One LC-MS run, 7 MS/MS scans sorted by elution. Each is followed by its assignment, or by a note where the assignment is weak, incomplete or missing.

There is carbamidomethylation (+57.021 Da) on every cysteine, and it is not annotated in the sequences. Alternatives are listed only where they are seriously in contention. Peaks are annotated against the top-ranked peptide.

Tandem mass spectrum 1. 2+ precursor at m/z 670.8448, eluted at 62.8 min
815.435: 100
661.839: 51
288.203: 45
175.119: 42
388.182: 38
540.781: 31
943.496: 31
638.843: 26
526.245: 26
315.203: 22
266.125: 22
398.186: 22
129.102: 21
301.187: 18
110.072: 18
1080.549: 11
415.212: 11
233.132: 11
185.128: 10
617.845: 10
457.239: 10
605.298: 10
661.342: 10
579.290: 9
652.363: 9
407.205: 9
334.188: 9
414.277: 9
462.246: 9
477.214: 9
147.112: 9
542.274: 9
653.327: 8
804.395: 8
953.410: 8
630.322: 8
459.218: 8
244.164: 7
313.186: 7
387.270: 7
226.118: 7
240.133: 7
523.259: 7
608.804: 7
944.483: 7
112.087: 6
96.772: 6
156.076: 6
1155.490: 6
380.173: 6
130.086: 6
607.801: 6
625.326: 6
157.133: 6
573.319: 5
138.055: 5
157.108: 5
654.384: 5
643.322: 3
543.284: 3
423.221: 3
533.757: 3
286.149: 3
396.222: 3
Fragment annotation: none
Suggested sequence: unassigned
Neutral mass: 1339.675 Da

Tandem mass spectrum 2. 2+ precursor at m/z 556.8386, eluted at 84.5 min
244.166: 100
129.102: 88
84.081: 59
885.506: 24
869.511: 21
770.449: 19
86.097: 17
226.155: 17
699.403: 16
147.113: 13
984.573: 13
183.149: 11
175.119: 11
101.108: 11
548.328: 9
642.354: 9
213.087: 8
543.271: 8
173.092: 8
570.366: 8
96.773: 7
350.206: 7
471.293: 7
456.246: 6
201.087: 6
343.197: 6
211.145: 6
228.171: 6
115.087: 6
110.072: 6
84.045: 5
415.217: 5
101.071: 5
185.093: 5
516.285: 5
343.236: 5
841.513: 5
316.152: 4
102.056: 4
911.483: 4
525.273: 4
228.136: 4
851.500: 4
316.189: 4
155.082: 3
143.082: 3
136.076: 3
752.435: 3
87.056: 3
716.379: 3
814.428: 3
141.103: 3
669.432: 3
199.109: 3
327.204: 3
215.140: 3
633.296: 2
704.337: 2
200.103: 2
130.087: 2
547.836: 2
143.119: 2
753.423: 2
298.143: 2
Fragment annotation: 147.113 (y1), 244.166 (y2), 343.236 (y3), 471.293 (y5), 570.366 (y6), 669.432 (y7), 885.506 (y9), 984.573 (y10), 228.171 (b2), 343.197 (b3), 699.403 (b7), 350.206 (b7++), 770.449 (b8), 869.511 (b9), 129.102 (y1-H2O), 130.087 (y1-NH3), 226.155 (y2-H2O), 211.145 (b2-NH3), 752.435 (b8-H2O), 851.500 (b9-H2O), 101.108 (a1), 841.513 (a9), 547.836 (precursor-H2O++), 548.328 (precursor-NH3++), 228.136 (VGA internal), 316.152 (VDT internal), 327.204 (VVGA internal), 415.217 (VDTV internal), 84.081 (imm K-NH3)
Suggested sequence: KVDTVVGAVPK
Confidence: very high, 99%
Other possibilities: none in contention
Mass error: +2.3 ppm; Neutral mass: 1111.663 Da; Residues the ladder does not order: none

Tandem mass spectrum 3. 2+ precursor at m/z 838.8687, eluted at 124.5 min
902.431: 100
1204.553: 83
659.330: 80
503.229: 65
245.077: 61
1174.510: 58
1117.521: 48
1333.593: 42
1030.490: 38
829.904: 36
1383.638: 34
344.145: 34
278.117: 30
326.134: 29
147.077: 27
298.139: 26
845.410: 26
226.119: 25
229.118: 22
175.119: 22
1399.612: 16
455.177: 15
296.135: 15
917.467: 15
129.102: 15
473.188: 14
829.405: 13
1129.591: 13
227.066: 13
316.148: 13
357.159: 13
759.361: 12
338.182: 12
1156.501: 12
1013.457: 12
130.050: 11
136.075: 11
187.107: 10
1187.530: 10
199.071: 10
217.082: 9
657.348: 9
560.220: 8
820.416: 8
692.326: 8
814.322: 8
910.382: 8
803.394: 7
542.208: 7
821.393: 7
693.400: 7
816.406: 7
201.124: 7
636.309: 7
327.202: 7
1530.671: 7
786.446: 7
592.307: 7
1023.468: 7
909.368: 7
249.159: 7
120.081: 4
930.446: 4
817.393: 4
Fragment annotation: 147.077 (y1), 278.117 (y2), 503.229 (y4), 659.330 (y5), 845.410 (y6), 902.431 (y7), 1030.490 (y8), 1117.521 (y9), 1204.553 (y10), 1333.593 (y11), 245.077 (b2), 344.145 (b3), 473.188 (b4), 560.220 (b5), 1174.510 (b10), 1530.671 (b13), 130.050 (y1-NH3), 1013.457 (y8-NH3), 1187.530 (y10-NH3), 227.066 (b2-H2O), 326.134 (b3-H2O), 455.177 (b4-H2O), 542.208 (b5-H2O), 814.322 (b8-H2O), 1156.501 (b10-H2O), 217.082 (a2), 316.148 (a3), 201.124 (VE-CO internal), 226.119 (PQ internal), 229.118 (VE internal), 357.159 (PQM internal)
Suggested sequence: EDVESSQGWRPQMQ
Confidence: very high, 99%
Other possibilities: none in contention
Mass error: -1.9 ppm; Neutral mass: 1675.723 Da; Residues the ladder does not order: E1-D2, P11-Q12

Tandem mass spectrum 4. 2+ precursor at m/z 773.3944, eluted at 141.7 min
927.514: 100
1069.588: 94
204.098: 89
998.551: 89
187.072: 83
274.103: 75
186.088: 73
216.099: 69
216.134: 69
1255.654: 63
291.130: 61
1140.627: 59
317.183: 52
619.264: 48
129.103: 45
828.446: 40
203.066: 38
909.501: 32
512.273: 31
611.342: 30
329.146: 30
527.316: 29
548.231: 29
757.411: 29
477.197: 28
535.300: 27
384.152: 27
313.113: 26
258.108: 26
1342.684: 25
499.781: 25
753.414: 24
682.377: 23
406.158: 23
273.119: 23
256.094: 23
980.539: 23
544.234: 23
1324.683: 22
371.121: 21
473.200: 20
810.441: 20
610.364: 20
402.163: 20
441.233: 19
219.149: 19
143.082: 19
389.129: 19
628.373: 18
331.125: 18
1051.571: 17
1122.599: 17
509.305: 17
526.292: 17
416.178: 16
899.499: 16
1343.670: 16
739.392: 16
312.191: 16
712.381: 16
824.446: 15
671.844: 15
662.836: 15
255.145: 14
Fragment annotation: 204.098 (y2), 291.130 (y3), 406.158 (y4), 477.197 (y5), 548.231 (y6), 619.264 (y7), 216.134 (b2), 317.183 (b3), 527.316 (b5), 628.373 (b6), 757.411 (b7), 828.446 (b8), 927.514 (b9), 998.551 (b10), 499.781 (b10++), 1069.588 (b11), 535.300 (b11++), 1140.627 (b12), 1255.654 (b13), 1342.684 (b14), 671.844 (b14++), 186.088 (y2-H2O), 187.072 (y2-NH3), 273.119 (y3-H2O), 274.103 (y3-NH3), 389.129 (y4-NH3), 509.305 (b5-H2O), 611.342 (b6-NH3), 739.392 (b7-H2O), 810.441 (b8-H2O), 909.501 (b9-H2O), 980.539 (b10-H2O), 1051.571 (b11-H2O), 526.292 (b11-H2O++), 1324.683 (b14-H2O), 662.836 (b14-H2O++), 143.082 (AA internal), 203.066 (DS internal), 216.099 (SQ internal), 258.108 (AAD internal), 312.191 (TPL internal), 313.113 (DSQ-H2O internal), 329.146 (AAAD internal), 331.125 (DSQ internal), 402.163 (ADSQ internal), 441.233 (PLTE internal), 512.273 (PLTEA internal)
Suggested sequence: SKTPLTEAVAAADSQG
Confidence: very high, 99%
Other possibilities: none in contention
Mass error: +3.9 ppm; Neutral mass: 1544.774 Da; Residues the ladder does not order: S1-K2, P4-L5, Q15-G16

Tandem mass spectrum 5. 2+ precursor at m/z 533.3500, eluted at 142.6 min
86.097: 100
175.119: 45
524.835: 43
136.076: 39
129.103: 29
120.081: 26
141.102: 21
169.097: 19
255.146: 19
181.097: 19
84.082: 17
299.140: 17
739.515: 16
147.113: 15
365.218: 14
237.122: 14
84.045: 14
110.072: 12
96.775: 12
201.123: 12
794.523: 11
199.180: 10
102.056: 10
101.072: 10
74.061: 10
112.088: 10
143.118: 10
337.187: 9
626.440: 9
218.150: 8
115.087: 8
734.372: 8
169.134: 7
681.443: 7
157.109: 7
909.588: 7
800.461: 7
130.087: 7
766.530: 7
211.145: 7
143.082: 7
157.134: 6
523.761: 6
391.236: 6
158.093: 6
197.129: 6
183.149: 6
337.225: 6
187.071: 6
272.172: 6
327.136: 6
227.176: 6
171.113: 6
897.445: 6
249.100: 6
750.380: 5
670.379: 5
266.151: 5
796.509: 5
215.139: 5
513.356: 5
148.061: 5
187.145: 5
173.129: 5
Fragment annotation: 175.119 (y1), 272.172 (y2), 796.509 (y7), 909.588 (y8), 681.443 (b6), 794.523 (b7), 157.109 (y1-H2O), 158.093 (y1-NH3), 255.146 (y2-NH3), 766.530 (a7), 524.835 (precursor-NH3++), 86.097 (imm L/I), 112.088 (imm R-NH3)
Suggested sequence: RLINLALPR
Confidence: very high, 98%
Other possibilities: none in contention
Mass error: +3.4 ppm; Neutral mass: 1064.685 Da; Residues the ladder does not order: I3-A6

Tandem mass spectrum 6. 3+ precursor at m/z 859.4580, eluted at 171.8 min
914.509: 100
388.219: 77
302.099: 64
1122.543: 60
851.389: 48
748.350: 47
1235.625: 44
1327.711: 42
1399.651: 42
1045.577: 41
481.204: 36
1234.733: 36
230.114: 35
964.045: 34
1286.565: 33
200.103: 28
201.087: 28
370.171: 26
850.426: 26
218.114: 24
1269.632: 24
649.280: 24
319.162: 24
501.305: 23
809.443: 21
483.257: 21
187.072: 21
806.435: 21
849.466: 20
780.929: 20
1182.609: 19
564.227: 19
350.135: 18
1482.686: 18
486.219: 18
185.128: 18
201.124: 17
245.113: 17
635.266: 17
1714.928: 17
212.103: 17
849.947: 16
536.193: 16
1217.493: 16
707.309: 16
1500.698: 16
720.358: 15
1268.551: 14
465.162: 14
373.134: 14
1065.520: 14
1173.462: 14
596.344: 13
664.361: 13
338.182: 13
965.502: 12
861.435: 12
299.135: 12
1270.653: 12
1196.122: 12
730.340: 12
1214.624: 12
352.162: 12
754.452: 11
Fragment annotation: 388.219 (y4), 501.305 (y5), 754.452 (y8), 1234.733 (y12), 780.929 (y16++), 809.443 (y17++), 1714.928 (y18), 914.509 (y19++), 964.045 (y20++), 1045.577 (y21++), 1196.122 (y24++), 185.128 (b2), 486.219 (b5), 649.280 (b6), 748.350 (b7), 861.435 (b8), 730.340 (b7-H2O), 720.358 (a7), 212.103 (GPG internal), 302.099 (DGE internal), 350.135 (GEY internal), 465.162 (DGEY internal), 481.204 (PGPGGD internal)
Suggested sequence: ALDGEYVLPGPGGDPIRNPGVLPSGK at M+1
Confidence: high, 90%
Other possibilities: none in contention
Neutral mass: 2575.352 Da (M+1 peak); Residues the ladder does not order: A1-L2, D3-E5, P11-D14, P15-N18, P19-V21, P23-K26

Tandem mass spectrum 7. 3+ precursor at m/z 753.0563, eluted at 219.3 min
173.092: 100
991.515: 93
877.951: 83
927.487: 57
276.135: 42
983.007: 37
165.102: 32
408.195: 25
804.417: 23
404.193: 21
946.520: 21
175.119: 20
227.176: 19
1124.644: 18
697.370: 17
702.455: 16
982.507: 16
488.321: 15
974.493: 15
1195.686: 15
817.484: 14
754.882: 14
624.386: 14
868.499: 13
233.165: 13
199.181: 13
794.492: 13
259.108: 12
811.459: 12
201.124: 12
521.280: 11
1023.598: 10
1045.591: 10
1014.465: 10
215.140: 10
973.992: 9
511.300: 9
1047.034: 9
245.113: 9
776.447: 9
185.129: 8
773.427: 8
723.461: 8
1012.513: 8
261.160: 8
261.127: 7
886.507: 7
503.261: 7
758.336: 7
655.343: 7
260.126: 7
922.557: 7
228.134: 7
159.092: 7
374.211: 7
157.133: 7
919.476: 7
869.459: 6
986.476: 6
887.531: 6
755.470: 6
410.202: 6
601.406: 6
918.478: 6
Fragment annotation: 175.119 (y1), 488.321 (y4), 601.406 (y5), 702.455 (y6), 817.484 (y7), 946.520 (y8), 1045.591 (y9), 754.882 (y13++), 804.417 (y14++), 877.951 (y15++), 927.487 (y16++), 991.515 (y17++), 276.135 (b2), 404.193 (b3), 503.261 (b4), 1014.465 (b8), 918.478 (y16-H2O++), 982.507 (y17-H2O++), 983.007 (y17-NH3++), 1047.034 (y18-NH3++), 259.108 (b2-NH3), 986.476 (a8), 199.181 (IL-CO internal), 201.124 (TV internal), 215.140 (TI internal), 227.176 (IL internal), 228.134 (QV internal)
Suggested sequence: FQQVFVDQPTVEDTISILR plus a sodium ion in place of a proton (+21.982 Da), site not determined
Confidence: high, 90%
Other possibilities: none in contention
Neutral mass: 2256.147 Da

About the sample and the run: Experimental condition: organism: Synechococcus; treatment: cyanophage infection. The enzyme used for digestion was trypsin. Run on Q Exactive, fragmented with HCD.